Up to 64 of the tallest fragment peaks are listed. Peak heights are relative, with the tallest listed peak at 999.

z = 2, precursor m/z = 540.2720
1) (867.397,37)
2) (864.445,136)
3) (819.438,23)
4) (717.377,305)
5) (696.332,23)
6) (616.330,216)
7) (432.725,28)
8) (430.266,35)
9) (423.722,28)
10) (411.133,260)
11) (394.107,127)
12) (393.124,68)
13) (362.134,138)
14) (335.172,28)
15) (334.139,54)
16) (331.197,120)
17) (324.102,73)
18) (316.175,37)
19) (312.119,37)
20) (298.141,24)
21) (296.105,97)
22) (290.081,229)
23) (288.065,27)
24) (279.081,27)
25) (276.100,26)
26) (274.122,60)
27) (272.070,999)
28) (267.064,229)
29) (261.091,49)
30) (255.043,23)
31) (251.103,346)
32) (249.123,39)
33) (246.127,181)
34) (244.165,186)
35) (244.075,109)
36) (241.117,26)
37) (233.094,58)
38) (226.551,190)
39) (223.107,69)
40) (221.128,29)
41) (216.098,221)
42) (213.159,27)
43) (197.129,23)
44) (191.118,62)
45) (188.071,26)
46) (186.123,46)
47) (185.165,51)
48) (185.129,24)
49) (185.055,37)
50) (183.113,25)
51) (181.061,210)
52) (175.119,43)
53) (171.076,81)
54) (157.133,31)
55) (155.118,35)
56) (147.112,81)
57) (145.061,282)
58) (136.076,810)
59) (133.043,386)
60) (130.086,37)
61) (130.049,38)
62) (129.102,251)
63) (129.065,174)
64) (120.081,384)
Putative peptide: SGAFTGEVSPK
Confidence: firm
Modifications: none | Theoretical neutral mass: 1078.5295 Da | Backbone bonds with an ion: 8 of 10 | From protein: Triosephosphate isomerase (tpiA, H9UA75) | Location: 60-70 | Taxon: Fervidobacterium pennivorans | Observed mass: 1078.529 Da | Cleavage: one end was not made by the enzyme
What each peak is:
1) (867.397,37) (?)
2) (864.445,136) (y8)
3) (819.438,23) (?)
4) (717.377,305) (y7)
5) (696.332,23) (?)
6) (616.330,216) (y6)
7) (432.725,28) (y8^2+)
8) (430.266,35) (y4)
9) (423.722,28) (y8-H2O^2+)
10) (411.133,260) (?)
11) (394.107,127) (?)
12) (393.124,68) (?)
13) (362.134,138) (?)
14) (335.172,28) (?)
15) (334.139,54) (?)
16) (331.197,120) (y3)
17) (324.102,73) (?)
18) (316.175,37) (?)
19) (312.119,37) (?)
20) (298.141,24) (?)
21) (296.105,97) (?)
22) (290.081,229) (?)
23) (288.065,27) (?)
24) (279.081,27) (?)
25) (276.100,26) (?)
26) (274.122,60) (?)
27) (272.070,999) (?)
28) (267.064,229) (?)
29) (261.091,49) (?)
30) (255.043,23) (?)
31) (251.103,346) (?)
32) (249.123,39) (?)
33) (246.127,181) (?)
34) (244.165,186) (y2)
35) (244.075,109) (?)
36) (241.117,26) (?)
37) (233.094,58) (?)
38) (226.551,190) (?)
39) (223.107,69) (?)
40) (221.128,29) (?)
41) (216.098,221) (b3)
42) (213.159,27) (?)
43) (197.129,23) (?)
44) (191.118,62) (?)
45) (188.071,26) (?)
46) (186.123,46) (?)
47) (185.165,51) (?)
48) (185.129,24) (?)
49) (185.055,37) (?)
50) (183.113,25) (?)
51) (181.061,210) (?)
52) (175.119,43) (?)
53) (171.076,81) (?)
54) (157.133,31) (?)
55) (155.118,35) (?)
56) (147.112,81) (y1)
57) (145.061,282) (b2)
58) (136.076,810) (?)
59) (133.043,386) (?)
60) (130.086,37) (y1-NH3)
61) (130.049,38) (?)
62) (129.102,251) (y1-H2O)
63) (129.065,174) (?)
64) (120.081,384) (immonium F)

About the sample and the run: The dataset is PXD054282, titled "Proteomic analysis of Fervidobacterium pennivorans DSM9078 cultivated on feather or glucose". The sample derives from Fervidobacterium pennivorans DSM 9078. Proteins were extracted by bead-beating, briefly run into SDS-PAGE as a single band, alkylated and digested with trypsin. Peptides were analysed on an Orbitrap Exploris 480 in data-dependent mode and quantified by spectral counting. Recorded for this sample: strain: DSM 9078; genome: CP003260. Proteolysis: trypsin. Spectra from Orbitrap Exploris 480.